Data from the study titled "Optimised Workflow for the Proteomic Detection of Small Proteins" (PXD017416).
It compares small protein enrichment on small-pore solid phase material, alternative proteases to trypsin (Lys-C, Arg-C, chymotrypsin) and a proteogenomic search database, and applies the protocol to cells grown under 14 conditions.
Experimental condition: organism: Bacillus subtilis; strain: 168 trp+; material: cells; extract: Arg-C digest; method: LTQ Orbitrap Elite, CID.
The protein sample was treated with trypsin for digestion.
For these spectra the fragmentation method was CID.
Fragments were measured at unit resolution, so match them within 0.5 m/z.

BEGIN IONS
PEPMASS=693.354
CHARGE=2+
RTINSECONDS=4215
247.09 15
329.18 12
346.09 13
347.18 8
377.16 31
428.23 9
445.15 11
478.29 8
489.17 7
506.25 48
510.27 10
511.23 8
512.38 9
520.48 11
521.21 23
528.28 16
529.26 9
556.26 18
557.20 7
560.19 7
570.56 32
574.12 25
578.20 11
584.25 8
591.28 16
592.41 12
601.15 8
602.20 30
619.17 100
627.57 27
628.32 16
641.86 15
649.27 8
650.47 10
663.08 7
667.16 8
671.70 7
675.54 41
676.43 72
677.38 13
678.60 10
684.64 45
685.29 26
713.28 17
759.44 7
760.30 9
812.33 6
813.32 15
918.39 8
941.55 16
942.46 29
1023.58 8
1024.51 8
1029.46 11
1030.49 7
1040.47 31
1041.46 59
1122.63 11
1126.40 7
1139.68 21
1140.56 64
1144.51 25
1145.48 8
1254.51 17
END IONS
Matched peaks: y2 at 247.09; y3-NH3 at 329.18; y3 at 346.09; y4-NH3 at 428.23; y4 at 445.15; a6 at 528.28; b6 at 556.26; y5 at 574.12; precursor-H2O 2+ at 684.64; y7 at 759.44; y8-NH3 at 813.32; b10 at 941.55; b11-NH3 at 1023.58; b11 at 1040.47; b12-NH3 at 1122.63; b12 at 1139.68
ID: LIGNASANAEVVNN (confidence 90%)
Modified residues: none; Elemental formula: C57H96N18O22; Calculated monoisotopic mass: 1384.6947 Da; Cleavages seen: 6 of 13; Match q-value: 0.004; Termini: one end was not made by the enzyme; Order not shown by the fragments: L1-S6, N8-A9